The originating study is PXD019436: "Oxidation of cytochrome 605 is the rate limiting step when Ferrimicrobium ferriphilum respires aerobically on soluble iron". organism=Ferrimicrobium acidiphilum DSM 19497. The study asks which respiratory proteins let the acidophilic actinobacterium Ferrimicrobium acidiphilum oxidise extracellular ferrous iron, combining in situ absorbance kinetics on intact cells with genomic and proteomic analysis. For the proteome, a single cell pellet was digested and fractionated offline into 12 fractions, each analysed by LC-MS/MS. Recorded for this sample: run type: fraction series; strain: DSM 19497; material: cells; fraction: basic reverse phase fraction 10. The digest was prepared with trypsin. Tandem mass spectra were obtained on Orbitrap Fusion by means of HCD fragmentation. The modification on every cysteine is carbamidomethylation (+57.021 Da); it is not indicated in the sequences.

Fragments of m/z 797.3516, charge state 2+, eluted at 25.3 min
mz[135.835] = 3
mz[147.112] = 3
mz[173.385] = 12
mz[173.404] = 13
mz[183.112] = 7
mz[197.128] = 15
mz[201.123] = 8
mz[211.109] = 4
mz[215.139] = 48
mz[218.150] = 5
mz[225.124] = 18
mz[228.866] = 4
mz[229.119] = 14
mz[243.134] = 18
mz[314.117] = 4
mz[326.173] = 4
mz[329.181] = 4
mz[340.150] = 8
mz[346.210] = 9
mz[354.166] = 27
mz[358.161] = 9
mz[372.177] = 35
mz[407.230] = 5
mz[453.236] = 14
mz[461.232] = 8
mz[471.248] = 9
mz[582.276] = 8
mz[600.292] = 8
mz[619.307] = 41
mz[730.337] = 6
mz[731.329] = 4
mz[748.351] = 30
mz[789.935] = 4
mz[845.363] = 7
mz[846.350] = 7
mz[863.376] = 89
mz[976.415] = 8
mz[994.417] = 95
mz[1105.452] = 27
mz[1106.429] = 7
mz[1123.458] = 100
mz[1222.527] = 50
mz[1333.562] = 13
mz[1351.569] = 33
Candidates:
1. EIEVEMDEGTDQAK - 99%
PTMs: none | Precursor error: +0.7 ppm | Bond coverage: 11 of 13 | Protein: ATP-binding protein (FEAC_18530, A0A0D8FTV0) | Position in protein: 13-26 | Species: Ferrimicrobium acidiphilum | Neutral mass: 1592.689 Da
Fragment matches: y10 at 1123.46, y9 at 994.42, y8 at 863.38, y11 at 1222.53, a2 at 215.14, y6 at 619.31, b3 at 372.18, y12 at 1351.57, y7 at 748.35, b3-H2O at 354.17, y10-H2O at 1105.45, b2 at 243.13, b2-H2O at 225.12, internal EV at 229.12, b4-H2O at 453.24, y12-H2O at 1333.56, y3 at 346.21, internal EVE at 358.16, b4 at 471.25, internal EVE-H2O at 340.15, y9-H2O at 976.42, b5 at 600.29, b5-H2O at 582.28, y4 at 461.23, y2-NH3 at 201.12, y10-NH3 at 1106.43, y8-H2O at 845.36, b7 at 846.35, y7-H2O at 730.34, y2 at 218.15, y3-NH3 at 329.18, b6 at 731.33, internal EV-H2O at 211.11, y1 at 147.11